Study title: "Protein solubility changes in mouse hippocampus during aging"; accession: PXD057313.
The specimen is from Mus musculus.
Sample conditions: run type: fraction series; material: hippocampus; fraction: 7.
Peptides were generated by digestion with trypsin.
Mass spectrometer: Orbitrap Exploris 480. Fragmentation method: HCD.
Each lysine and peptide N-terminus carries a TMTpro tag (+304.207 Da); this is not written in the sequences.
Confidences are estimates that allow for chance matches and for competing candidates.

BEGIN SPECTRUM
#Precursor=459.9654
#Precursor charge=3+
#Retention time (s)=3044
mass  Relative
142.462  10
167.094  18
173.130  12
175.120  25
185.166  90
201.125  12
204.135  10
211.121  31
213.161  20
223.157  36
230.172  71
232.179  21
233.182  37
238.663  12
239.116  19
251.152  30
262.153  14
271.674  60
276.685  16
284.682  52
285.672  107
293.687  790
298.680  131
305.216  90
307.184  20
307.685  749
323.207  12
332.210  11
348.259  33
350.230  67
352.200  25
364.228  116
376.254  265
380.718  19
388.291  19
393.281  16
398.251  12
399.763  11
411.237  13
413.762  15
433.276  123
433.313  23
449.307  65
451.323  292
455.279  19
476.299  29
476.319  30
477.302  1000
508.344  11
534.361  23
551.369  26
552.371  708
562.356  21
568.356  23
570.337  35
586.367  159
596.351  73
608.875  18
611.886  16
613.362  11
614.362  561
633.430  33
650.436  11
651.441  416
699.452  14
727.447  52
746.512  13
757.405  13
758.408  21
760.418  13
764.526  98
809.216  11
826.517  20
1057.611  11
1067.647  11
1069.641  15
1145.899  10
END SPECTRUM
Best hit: ATHLVTK
Match probability: 0.99
Mods: only the fixed ones | Elemental formula: C50[13C]14H110N12[15N]4O16 | Theoretical neutral mass: 1376.8637 Da | Backbone bonds with an ion: 6 of 6 | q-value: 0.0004 | Organism: Mus musculus | Precursor neutral mass: 1376.874 Da
Labelled peaks: [(173.130, "int VT-CO"), (185.166, "int LV-CO"), (201.125, "int VT"), (211.121, "int TH-CO"), (213.161, "int LV"), (223.157, "int HL-CO"), (239.116, "int TH"), (251.152, "int HL"), (298.680, "b3-H2O++"), (305.216, "whole tag"), (307.685, "b3++"), (348.259, "a1"), (352.200, "int THL"), (364.228, "b4++"), (376.254, "b1"), (413.762, "b5++"), (433.313, "y1-H2O"), (449.307, "a2"), (451.323, "y1"), (455.279, "b6-H2O++"), (477.302, "b2"), (534.361, "y2-H2O"), (552.371, "y2"), (586.367, "a3"), (596.351, "b3-H2O"), (614.362, "b3"), (633.430, "y3-H2O"), (651.441, "y3"), (699.452, "a4"), (727.447, "b4"), (746.512, "y4-H2O"), (764.526, "y4"), (826.517, "b5")]